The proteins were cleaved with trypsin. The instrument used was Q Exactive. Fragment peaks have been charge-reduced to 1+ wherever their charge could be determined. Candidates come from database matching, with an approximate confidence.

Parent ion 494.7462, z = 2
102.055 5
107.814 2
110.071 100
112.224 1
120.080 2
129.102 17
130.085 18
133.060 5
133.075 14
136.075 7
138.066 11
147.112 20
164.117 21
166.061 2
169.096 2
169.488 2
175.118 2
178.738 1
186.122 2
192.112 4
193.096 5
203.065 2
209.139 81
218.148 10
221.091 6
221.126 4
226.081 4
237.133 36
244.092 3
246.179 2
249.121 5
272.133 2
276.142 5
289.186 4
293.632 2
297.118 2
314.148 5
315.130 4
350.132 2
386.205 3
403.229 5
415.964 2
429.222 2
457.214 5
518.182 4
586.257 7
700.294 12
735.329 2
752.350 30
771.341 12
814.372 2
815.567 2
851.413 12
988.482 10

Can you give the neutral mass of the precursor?
Evaluating 2 × (m/z − 1.00728) gives 987.478 Da.

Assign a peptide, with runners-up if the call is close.
HVGYENAAK - 99%

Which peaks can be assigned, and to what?
110.071: imm(H); 209.139: a2+; 237.133: b2+; 752.350: y7+; 147.112: y1+; 130.085: y1-NH3+; 129.102: y1-H2O+; 771.341: b7+; 700.294: b6+; 851.413: y8+; 988.482: precursor+; 218.148: y2+; 136.075: imm(Y); 586.257: b5+; 221.091: internal-GY; 403.229: y4+; 193.096: internal-GY-CO; 457.214: b4+; 276.142: b3-H2O+; 102.055: imm(E); 315.130: internal-ENA; 289.186: y3+; 226.081: internal-EN-H2O; 244.092: internal-EN; 386.205: y4-NH3+; 293.632: b5++; 735.329: y7-NH3+; 350.132: internal-GYE; 429.222: a4+; 297.118: internal-ENA-H2O

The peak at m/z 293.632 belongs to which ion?
Ion b5++ is the peak at m/z 293.632: the first 5 residues (HVGYE), charge 2+.

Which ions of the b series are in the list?
b2, b4, b5, b6 and b7.

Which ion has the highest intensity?
m/z 110.071: imm(H), the immonium ion of histidine.

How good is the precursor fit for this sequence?
Theory gives m/z 494.7460; the error is then +0.5 ppm.